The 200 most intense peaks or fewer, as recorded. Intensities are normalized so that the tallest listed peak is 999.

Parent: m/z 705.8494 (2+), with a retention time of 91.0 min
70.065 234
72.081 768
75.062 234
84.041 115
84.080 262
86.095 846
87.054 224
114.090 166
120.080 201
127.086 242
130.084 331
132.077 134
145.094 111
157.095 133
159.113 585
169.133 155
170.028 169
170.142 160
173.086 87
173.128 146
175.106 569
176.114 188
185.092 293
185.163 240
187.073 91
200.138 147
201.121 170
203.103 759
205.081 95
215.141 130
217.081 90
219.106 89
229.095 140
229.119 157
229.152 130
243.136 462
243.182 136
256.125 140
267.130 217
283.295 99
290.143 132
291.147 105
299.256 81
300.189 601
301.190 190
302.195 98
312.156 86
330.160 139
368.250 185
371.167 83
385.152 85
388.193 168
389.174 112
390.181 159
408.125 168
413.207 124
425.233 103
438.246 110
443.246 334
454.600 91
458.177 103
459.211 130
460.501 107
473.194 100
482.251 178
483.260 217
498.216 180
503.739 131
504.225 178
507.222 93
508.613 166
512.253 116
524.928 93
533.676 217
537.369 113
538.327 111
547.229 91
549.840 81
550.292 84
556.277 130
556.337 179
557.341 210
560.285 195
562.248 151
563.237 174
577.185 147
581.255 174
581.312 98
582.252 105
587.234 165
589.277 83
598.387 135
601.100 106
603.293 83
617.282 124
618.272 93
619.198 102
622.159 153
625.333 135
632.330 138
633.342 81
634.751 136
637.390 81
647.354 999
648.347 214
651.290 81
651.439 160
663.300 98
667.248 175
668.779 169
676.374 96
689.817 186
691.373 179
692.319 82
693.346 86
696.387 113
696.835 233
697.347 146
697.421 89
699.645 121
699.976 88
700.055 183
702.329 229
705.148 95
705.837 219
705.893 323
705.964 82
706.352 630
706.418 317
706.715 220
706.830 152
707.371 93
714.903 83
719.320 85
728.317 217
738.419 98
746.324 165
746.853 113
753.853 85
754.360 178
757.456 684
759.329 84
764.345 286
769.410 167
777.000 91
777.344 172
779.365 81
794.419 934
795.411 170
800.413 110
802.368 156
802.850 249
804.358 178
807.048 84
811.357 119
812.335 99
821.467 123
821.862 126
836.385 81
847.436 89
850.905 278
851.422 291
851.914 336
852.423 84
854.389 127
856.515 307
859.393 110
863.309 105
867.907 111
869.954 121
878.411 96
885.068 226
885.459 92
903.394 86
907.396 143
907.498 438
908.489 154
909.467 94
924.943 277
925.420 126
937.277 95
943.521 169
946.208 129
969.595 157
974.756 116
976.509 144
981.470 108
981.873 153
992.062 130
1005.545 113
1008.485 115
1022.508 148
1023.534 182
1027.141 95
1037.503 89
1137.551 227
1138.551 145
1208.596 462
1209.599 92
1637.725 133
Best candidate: TTADDLFPLFDR (0.99)
Intensity explained: 22%
Backbone bonds with an ion: 8 of 11
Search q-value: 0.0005
Order not shown by the fragments: L9-F10, D11-R12
Peak annotations:
70.065: imm(P)
86.095: imm(L/I)
120.080: imm(F)
175.106: a2
185.092: b2-H2O
203.103: b2
256.125: b3-H2O
290.143: y2
389.174: b4
550.292: y4
560.285: y9-H2O++
617.282: b6
647.354: y5
696.835: precursor-H2O++
697.347: precursor-NH3++
746.324: b7-H2O
764.345: b7
794.419: y6
907.498: y7
1137.551: y9
1138.551: y9 iso1
1208.596: y10
1209.599: y10 iso1

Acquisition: The sample originates from Morus alba. Sample conditions: material: suspension culture cells; extract: total protein, phenol extraction, tryptic digest. Proteins were proteolysed with trypsin. Instrument = 6550 iFunnel Q-TOF LC/MS; fragmentation = CID.